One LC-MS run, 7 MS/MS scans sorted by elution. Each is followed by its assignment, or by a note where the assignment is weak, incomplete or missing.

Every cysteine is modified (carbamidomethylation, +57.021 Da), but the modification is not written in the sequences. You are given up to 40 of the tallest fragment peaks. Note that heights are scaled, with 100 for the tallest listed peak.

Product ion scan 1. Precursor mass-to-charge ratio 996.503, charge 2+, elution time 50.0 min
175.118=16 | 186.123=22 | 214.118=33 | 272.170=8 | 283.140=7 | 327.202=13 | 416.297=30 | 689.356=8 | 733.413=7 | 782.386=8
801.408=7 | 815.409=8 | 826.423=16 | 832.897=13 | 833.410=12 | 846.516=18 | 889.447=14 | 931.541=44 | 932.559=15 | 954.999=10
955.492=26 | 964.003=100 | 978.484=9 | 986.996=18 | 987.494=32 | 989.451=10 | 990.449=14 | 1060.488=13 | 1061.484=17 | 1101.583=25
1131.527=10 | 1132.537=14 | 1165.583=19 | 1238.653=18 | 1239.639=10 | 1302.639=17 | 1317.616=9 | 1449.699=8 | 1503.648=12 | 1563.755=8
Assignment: NVLTNFHGM[Oxidation]DLTTDKLR with an M+1 precursor
Confidence in the match: 0.99
Modified residues: oxidation on M9
Elemental formula: C85H139N25O28S
Calculated mass: 1989.9942 Da
Bonds covered: 10 of 16
Source protein: Small ribosomal subunit protein eS1 (100115751, A0A7M7LJ09)
What each peak is:
175.118: y(1)
416.297: y(3)
733.413: y(6)
846.516: y(7)
1165.583: y(10)
1302.639: y(11)
1449.699: y(12)
1563.755: y(13)
782.386: y(13)^2
832.897: y(14)^2
889.447: y(15)^2
214.118: b(2)
327.202: b(3)
689.356: b(6)
826.423: b(7)
1101.583: y(10)-CH4SO
1238.653: y(11)-CH4SO
186.123: a(2)
964.003: parent-CH4SO^2
986.996: parent-H2O^2
987.494: parent-NH3^2

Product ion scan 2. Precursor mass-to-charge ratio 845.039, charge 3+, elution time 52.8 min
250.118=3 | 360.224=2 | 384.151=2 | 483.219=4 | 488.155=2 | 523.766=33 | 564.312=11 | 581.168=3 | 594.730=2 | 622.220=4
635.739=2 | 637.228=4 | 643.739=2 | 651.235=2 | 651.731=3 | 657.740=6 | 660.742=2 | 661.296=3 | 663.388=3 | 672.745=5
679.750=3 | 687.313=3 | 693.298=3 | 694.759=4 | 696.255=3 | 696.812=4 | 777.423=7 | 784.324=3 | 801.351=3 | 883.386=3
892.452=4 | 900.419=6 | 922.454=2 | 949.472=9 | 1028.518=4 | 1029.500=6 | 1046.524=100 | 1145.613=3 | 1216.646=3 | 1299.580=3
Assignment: SVEMHHEALTEAVPGDNVGFNVK with an iron(III) ion in place of three protons (+52.911 Da); the site is not settled
Confidence in the match: 0.40
What each peak is:
360.224: y(3)
564.312: y(5)
663.388: y(6)
777.423: y(7)
892.452: y(8)
949.472: y(9)
1046.524: y(10)
523.766: y(10)^2
694.759: b(12)^2
1028.518: y(10)-H2O
1029.500: y(10)-NH3
384.151: int(PGDN)
483.219: int(PGDNV)

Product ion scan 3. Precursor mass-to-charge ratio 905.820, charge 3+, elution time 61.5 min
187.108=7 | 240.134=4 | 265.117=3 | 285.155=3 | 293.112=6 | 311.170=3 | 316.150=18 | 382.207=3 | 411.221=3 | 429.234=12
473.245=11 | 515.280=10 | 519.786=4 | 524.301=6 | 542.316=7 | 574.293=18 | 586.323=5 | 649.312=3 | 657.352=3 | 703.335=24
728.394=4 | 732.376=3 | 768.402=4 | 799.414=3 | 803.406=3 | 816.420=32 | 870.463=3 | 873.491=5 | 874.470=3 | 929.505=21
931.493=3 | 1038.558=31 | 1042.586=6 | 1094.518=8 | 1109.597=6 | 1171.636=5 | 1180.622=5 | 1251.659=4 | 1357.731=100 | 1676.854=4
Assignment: EYIKDPSKFAAAAAAAAPAAAAAAPAAEK with an M+1 precursor
Confidence in the match: 0.90
Modified residues: none
Elemental formula: C122H192N32O38
Calculated mass: 2713.4075 Da
Bonds covered: 13 of 28
Source protein: 60S acidic ribosomal protein P0 (100114285, A0A7M7QVV3)
What each peak is:
515.280: y(5)
586.323: y(6)
657.352: y(7)
728.394: y(8)
799.414: y(9)
870.463: y(10)
1038.558: y(12)
519.786: y(12)^2
1109.597: y(13)
1180.622: y(14)
1251.659: y(15)
768.402: y(19)^2
293.112: b(2)
649.312: b(5)
732.376: b(14)^2
803.406: b(16)^2
1676.854: b(17)
285.155: y(6)-NH3^2
316.150: b(5)-H2O^2
265.117: a(2)
240.134: int(AAP)
311.170: int(AAAP)
382.207: int(PAAAA)

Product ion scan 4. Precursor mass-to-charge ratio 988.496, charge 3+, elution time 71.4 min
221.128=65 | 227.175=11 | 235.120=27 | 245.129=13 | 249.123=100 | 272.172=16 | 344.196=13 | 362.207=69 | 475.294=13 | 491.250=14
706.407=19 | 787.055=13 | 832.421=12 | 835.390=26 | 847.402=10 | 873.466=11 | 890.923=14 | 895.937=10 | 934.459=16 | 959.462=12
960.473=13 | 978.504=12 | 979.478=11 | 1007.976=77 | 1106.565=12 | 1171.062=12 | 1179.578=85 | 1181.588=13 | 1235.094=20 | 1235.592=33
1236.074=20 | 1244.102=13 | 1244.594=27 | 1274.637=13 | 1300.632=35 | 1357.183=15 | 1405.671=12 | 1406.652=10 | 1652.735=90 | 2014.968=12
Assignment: TFIIEPFVPHKPEEEAYVCIYSHR with an M+2 precursor
Confidence in the match: 0.90
Modified residues: only the fixed ones
Elemental formula: C138H201N33O38S
Calculated mass: 2960.4531 Da
Bonds covered: 10 of 23
Source protein: ATP-citrate synthase (100119651, A0A7M7H182)
What each peak is:
835.390: y(6)
934.459: y(7)
1652.735: y(13)
890.923: y(14)^2
959.462: y(15)^2
2014.968: y(16)
1007.976: y(16)^2
1179.578: y(19)^2
1244.102: y(20)^2
1300.632: y(21)^2
1357.183: y(22)^2
249.123: b(2)
362.207: b(3)
475.294: b(4)
1171.062: y(19)-NH3^2
1235.094: y(20)-H2O^2
1235.592: y(20)-NH3^2
344.196: b(3)-H2O
221.128: a(2)
227.175: int(II)
235.120: int(PH)
245.129: int(PF)
706.407: int(PFVPHK)
1244.594: y(20)^2 13C

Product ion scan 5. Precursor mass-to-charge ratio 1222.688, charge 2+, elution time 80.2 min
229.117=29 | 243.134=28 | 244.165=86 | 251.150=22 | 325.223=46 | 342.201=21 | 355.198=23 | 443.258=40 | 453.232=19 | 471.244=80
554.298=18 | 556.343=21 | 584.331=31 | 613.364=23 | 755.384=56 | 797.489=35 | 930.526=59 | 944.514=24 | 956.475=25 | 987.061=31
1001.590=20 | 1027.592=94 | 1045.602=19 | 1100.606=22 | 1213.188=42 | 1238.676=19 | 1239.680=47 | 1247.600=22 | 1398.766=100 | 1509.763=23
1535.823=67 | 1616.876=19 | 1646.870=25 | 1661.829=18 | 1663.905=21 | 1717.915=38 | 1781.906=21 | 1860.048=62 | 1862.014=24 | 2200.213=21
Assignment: EVIELPVKHPELFDALGIAQPK with an M+1 precursor
Confidence in the match: 0.99
Modified residues: none
Elemental formula: C114H183N27O32
Calculated mass: 2442.3522 Da
Bonds covered: 13 of 21
Source protein: 26S proteasome regulatory subunit 8 (100114873, A0A7M7G9G9)
What each peak is:
244.165: y(2)
443.258: y(4)
556.343: y(5)
613.364: y(6)
797.489: y(8)
1398.766: y(13)
1535.823: y(14)
1663.905: y(15)
1860.048: y(17)
930.526: y(17)^2
987.061: y(18)^2
229.117: b(2)
342.201: b(3)
471.244: b(4)
584.331: b(5)
1045.602: b(9)
1646.870: b(14)
1717.915: b(15)
944.514: b(17)^2
2200.213: b(20)
1100.606: b(20)^2
355.198: y(3)-NH3
453.232: b(4)-H2O
1027.592: b(9)-H2O
1213.188: parent-H2O^2
243.134: int(IE)
325.223: int(PVK)

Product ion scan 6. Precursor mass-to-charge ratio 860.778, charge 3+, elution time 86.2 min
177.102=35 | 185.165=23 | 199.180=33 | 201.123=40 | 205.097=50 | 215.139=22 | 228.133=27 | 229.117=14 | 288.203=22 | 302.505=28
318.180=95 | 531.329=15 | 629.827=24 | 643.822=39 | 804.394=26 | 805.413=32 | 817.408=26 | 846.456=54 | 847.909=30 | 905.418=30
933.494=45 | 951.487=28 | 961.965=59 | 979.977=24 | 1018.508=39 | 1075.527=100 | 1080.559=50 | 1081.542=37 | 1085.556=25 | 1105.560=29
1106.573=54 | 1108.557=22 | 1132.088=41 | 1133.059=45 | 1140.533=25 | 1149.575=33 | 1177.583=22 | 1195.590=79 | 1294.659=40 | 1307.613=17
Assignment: no reliable match

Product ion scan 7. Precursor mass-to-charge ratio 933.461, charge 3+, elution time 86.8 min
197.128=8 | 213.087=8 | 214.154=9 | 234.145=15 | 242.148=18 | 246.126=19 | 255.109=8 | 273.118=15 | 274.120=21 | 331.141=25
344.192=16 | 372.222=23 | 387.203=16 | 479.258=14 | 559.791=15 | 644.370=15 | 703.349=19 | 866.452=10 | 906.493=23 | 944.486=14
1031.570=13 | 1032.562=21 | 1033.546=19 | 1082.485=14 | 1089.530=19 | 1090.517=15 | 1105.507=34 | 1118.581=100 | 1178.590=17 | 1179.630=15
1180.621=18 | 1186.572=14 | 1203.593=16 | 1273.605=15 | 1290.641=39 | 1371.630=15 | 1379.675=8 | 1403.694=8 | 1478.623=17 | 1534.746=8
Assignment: GTNVPGPNIYFEEGGFPDYVLNEIR with an M+1 precursor
Confidence in the match: 0.85
Modified residues: none
Elemental formula: C128H185N31O40
Calculated mass: 2796.3395 Da
Bonds covered: 6 of 24
Source protein: RNA helicase (A0A7M7QA35)
What each peak is:
644.370: y(5)
372.222: y(6)^2
906.493: y(7)
1118.581: y(9)
559.791: y(9)^2
1379.675: y(12)
273.118: b(3)
255.109: b(3)-H2O
479.258: int(PGPNI)

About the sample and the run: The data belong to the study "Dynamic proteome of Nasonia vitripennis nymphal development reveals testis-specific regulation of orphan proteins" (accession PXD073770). Taxonomy: Nasonia vitripennis. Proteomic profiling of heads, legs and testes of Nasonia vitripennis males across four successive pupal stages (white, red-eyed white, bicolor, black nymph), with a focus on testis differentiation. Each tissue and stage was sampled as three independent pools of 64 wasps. Enzyme: trypsin. These spectra were measured on Q Exactive HF.